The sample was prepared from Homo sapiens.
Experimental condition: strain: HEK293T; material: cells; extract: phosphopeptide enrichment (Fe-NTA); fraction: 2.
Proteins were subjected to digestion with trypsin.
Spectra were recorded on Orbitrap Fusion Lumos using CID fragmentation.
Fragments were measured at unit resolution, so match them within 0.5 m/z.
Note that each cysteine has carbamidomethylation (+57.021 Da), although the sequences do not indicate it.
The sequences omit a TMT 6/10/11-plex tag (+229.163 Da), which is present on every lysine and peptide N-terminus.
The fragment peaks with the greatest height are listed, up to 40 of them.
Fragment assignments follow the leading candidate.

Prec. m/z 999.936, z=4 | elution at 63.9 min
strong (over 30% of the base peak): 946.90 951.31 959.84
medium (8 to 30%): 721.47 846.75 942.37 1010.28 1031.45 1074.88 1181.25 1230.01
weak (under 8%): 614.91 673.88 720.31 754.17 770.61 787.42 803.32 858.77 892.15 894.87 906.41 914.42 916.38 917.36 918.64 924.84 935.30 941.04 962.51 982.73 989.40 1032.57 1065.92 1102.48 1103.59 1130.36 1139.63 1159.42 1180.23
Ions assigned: 720.31 -> y4, 906.41 -> y6 +AD, 1102.48 -> y8 +PV, 959.84 -> y15^2+, 946.90 -> y22^3+, 803.32 -> b5, 916.38 -> b6 +L, 1031.45 -> b7 +D, 1159.42 -> b8 +Q, 721.47 -> b11-H3PO4^2+, 1230.01 -> y20-H3PO4^2+ or y19^2+, 917.36 -> b6 iso1, 1032.57 -> b7 iso1, 1103.59 -> y8 iso1
First choice: DELTDLDQS[Phospho]NVTEET[Phospho]PEGEEHHPVADTENK, low, 50%; alternatively DELTDLDQS[Phospho]NVT[Phospho]EETPEGEEHHPVADTENK, very low, 35%; alternatively DELTDLDQSNVT[Phospho]EET[Phospho]PEGEEHHPVADTENK, very low, 5%
The peaks do not settle the modification site.
Protein: Isoform 3 of SERPINE1 mRNA-binding protein 1 (SERBP1, Q8NC51-3)
Position in protein: 229-258
Observed mass: 3995.715 Da